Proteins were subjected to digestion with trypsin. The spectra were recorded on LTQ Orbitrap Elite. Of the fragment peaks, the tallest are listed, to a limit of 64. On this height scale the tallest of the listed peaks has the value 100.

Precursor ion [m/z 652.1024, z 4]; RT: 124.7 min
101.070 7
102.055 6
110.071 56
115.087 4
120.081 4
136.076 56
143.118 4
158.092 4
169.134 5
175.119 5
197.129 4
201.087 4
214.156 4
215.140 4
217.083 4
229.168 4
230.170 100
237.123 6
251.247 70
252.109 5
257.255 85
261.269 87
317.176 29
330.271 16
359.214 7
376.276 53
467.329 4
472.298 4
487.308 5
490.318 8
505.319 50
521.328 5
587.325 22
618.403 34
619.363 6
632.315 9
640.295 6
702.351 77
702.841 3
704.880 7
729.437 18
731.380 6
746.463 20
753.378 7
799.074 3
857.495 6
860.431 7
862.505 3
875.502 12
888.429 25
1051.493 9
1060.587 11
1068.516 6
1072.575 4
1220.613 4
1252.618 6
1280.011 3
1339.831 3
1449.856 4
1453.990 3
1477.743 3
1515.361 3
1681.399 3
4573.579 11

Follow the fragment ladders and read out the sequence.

Precursor m/z 652.1024 at 4+ works out to 2604.380 Da neutral mass.

Starting from water plus a proton (19.018), the y series reads from the C-terminus:
y1 376.276: +357.258 = K(+229.16)
y2 505.319: +129.043 = E
y3 618.403: +113.084 = L/I
y4 746.463: +128.060 = Q
y5 875.502: +129.039 = E
y7 1060.587: +185.085 = a gap, perhaps A + N, or G + Q
Mass difference, last y ion to MH+: 1544.80 = a gap, not read here

b fragments, read from the N-terminus, starting with one proton (1.007):
b1 359.214: +358.207 = E with the terminal +229.16
b2 472.298: +113.084 = L/I
b3 587.325: +115.027 = D
b4 702.351: +115.026 = D
b5 888.429: +186.078 = W
b6 1051.493: +163.064 = Y

Given the precursor mass, the b ion at 1051.493 and the y ion at 1060.587 break bonds that are 494.32 apart: a gap, perhaps H + K(+229.16)

Reading, N- to C-terminus: [TMT6plex]-ELDDWY{494.32}{185.085}EQLEK[TMT6plex] (unresolved stretches are given as masses). Each L may be isoleucine.

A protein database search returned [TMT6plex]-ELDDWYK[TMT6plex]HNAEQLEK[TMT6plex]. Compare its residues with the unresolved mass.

Gap 494.32 -> K[TMT6plex]H (494.317)
Gap 185.085 -> NA (185.080)
Calculated mass 2604.379 Da; observed 2604.380 Da.

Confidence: high, 99%
Fragment assignments: cleaved tag 230.170, b4 702.351, H immonium 110.071, Y immonium 136.076, y1 376.276, y2 505.319, y3 618.403, b5 888.429, b3 587.325, y4 746.463, y4-NH3 729.437, y5 875.502, y7 1060.587, b6 1051.493, a5 860.431, b1 359.214, Q immonium 101.070, b7^2 704.880, y5-H2O 857.495, E immonium 102.055, int(HN) 252.109, y2-H2O 487.308, int(YK[TMT6plex]) 521.328, b2 472.298, int(AE) 201.087